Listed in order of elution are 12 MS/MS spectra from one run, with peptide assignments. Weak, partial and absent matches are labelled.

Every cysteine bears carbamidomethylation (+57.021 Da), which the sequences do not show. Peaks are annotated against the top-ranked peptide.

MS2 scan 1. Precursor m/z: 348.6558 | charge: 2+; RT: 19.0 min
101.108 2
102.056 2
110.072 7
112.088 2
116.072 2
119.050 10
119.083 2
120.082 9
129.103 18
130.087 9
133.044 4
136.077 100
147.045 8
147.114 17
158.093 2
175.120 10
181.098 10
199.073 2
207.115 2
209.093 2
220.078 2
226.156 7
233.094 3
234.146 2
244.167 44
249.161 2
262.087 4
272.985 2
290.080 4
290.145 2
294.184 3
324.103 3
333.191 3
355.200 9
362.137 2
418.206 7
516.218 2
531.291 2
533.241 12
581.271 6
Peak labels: no assignments
Top hit: no reliable match

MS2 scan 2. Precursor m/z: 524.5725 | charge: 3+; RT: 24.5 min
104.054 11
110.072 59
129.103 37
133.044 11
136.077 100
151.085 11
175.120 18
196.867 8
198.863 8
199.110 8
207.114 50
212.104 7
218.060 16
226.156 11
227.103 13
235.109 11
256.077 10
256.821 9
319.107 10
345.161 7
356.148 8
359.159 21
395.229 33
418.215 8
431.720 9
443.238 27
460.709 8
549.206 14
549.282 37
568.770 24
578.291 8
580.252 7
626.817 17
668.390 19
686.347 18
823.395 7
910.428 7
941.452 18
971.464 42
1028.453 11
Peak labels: [(175.120, "y1+"), (549.282, "y4+"), (686.347, "y5+"), (823.395, "y6+"), (910.428, "y7+"), (568.770, "y9++"), (235.109, "b2+"), (207.114, "a2+"), (199.110, "int. PE-CO"), (212.104, "int. NP"), (227.103, "int. PE"), (110.072, "imm. H"), (136.077, "imm. Y")]
Top hit: AYSNPESHHPNYR
Probability: 0.95
Molecular formula: C68H94N22O22 | Theoretical neutral mass: 1570.6913 Da | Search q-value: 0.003

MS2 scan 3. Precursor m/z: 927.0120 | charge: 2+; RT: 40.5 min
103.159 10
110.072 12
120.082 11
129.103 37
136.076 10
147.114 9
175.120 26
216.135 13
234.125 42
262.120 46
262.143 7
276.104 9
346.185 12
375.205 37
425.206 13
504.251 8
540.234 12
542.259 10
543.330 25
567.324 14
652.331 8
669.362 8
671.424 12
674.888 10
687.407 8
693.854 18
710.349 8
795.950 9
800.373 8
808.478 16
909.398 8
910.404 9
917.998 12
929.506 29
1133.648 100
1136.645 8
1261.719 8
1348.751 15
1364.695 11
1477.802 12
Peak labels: no assignments
Top hit: no confident match

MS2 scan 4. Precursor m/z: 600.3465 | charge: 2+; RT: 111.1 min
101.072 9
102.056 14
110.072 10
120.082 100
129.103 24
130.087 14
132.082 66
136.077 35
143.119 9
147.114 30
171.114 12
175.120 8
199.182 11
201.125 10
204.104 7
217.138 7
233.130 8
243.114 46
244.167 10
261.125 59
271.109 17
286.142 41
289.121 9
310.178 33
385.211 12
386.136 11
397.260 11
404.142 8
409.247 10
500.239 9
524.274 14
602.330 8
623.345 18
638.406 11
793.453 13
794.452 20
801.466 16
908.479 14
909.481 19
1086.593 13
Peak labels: [(147.114, "y1+"), (244.167, "y2+"), (1086.593, "y9+"), (129.103, "y1-H2O+"), (130.087, "y1-NH3+"), (199.182, "a2+"), (101.072, "imm. Q"), (102.056, "imm. E")]
Top hit: ILQLMDELPK
Probability: 0.35
Not ruled out: LGFNVAKHWK (0.05)

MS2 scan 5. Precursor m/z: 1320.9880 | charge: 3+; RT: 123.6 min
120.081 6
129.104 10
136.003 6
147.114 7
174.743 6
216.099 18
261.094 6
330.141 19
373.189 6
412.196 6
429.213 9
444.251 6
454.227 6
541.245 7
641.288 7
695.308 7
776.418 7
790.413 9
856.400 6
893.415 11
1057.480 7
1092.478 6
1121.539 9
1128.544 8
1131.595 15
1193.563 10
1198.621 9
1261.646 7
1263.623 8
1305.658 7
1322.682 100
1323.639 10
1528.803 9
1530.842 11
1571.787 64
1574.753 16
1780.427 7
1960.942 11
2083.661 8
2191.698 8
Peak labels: no assignments
Top hit: no reliable match

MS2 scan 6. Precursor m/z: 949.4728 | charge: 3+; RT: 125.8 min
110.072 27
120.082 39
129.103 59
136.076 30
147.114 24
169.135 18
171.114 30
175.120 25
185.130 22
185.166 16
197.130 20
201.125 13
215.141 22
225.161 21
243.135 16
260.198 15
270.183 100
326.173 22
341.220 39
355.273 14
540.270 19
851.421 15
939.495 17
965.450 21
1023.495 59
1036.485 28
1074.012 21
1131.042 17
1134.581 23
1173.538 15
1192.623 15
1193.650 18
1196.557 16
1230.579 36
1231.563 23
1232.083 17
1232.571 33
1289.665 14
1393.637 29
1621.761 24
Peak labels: no assignments
Top hit: unidentified

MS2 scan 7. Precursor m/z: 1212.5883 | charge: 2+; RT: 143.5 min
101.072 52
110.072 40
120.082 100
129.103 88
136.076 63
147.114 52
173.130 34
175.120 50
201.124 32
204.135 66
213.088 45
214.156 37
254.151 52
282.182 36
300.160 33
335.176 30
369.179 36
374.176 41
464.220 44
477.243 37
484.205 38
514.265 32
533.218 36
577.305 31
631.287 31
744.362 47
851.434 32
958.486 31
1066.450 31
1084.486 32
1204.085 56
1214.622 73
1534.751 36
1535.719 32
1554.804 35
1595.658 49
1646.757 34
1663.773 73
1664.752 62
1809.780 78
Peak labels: [(147.114, "y1+"), (204.135, "y2+"), (335.176, "y3+"), (464.220, "y4+"), (577.305, "y5+"), (129.103, "y1-H2O+"), (1646.757, "y15-NH3+"), (484.205, "b5-NH3+"), (744.362, "b7-NH3+"), (101.072, "a1+"), (214.156, "a2+"), (1204.085, "parent-NH3++"), (374.176, "int. IEM"), (120.082, "imm. F")]
Top hit: QIGDSFLGINESDTEQLIEMGK
Probability: 0.90
Molecular formula: C103H166N26O39S | Theoretical neutral mass: 2423.1526 Da | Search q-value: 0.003 | Taxon: Candida albicans

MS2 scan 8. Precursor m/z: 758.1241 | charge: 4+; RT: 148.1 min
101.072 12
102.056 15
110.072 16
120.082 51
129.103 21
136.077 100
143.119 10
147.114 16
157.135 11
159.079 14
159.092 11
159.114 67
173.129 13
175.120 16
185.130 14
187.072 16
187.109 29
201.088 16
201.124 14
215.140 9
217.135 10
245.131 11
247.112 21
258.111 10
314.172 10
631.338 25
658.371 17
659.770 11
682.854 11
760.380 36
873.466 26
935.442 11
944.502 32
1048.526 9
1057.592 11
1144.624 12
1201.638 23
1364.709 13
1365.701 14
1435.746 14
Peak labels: no assignments
Top hit: none found

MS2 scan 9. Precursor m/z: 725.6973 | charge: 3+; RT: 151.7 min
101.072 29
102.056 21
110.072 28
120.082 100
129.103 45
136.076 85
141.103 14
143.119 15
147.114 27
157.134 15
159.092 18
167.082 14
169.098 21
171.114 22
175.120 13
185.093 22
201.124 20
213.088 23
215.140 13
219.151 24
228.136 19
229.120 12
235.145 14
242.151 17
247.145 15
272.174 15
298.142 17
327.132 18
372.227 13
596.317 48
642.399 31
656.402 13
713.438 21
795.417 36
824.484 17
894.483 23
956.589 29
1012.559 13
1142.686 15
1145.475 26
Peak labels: no assignments
Top hit: unassigned

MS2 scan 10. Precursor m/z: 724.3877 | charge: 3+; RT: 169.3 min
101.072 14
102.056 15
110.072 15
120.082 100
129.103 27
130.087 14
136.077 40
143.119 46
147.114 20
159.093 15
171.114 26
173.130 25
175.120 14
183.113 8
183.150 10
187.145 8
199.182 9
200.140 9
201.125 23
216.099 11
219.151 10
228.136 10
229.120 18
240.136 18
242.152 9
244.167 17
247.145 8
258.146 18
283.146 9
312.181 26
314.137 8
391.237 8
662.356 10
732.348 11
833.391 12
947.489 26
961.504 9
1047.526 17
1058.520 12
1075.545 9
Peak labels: [(147.114, "y1+"), (961.504, "y8+"), (171.114, "b2+"), (129.103, "y1-H2O+"), (130.087, "y1-NH3+"), (143.119, "a2+"), (258.146, "a3+"), (101.072, "imm. Q"), (159.093, "imm. W")]
Top hit: LGDNDQLIDLLNGLWDTKK
Probability: 0.55

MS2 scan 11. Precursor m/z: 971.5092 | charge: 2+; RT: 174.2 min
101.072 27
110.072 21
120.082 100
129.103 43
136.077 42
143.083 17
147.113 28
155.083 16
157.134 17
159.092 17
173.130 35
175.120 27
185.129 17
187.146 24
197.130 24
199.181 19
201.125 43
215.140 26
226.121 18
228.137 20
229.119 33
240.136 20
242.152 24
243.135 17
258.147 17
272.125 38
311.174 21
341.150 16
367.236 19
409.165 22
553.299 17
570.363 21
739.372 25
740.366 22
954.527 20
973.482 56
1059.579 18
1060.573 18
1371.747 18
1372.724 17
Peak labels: no assignments
Top hit: none found

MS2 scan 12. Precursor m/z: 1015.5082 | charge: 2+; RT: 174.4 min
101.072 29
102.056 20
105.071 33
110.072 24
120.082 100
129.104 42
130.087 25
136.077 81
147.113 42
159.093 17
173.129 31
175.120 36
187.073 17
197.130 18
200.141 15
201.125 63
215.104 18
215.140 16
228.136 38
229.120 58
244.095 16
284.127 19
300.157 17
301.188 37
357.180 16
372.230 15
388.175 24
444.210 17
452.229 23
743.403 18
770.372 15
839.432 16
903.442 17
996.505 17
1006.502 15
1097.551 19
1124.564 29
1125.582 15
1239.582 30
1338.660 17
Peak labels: no assignments
Top hit: no peptide assigned

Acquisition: The sample was prepared from Candida albicans. Sample details: material: isolated mitochondria; extract: FASP trypsin digest. Enzymatic digestion was performed using trypsin. Fragmentation was carried out by HCD, with LTQ Orbitrap Elite as the instrument.